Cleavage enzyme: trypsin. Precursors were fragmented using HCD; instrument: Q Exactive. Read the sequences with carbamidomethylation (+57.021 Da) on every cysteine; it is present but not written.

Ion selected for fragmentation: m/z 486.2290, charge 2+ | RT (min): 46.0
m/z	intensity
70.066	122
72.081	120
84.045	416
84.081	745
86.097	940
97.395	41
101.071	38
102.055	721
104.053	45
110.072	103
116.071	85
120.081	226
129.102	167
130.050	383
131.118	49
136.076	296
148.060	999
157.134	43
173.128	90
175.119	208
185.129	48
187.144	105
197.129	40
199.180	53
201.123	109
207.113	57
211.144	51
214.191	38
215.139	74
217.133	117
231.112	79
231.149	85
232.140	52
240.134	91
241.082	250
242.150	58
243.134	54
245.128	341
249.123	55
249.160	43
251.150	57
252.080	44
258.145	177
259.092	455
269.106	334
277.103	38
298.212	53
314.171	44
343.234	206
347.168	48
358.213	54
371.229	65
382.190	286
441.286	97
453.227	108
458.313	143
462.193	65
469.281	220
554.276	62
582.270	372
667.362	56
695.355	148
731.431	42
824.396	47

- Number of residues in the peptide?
  8 residues.

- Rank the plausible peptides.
  MHLAEIEE - very strong

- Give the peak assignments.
  148.060	y1+
86.097	imm L/I
102.055	imm E
259.092	y2-H2O+
84.045	imm E-H2O
130.050	y1-H2O+
582.270	b5+
269.106	b2+
382.190	b3+
695.355	b6+
453.227	b4+
110.072	imm H
554.276	a5+
667.362	a6+
824.396	b7+
104.053	imm M
314.171	LAE internal
277.103	y2+

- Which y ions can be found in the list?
  y1 and y2.

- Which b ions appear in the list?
  b2, b3, b4, b5, b6 and b7.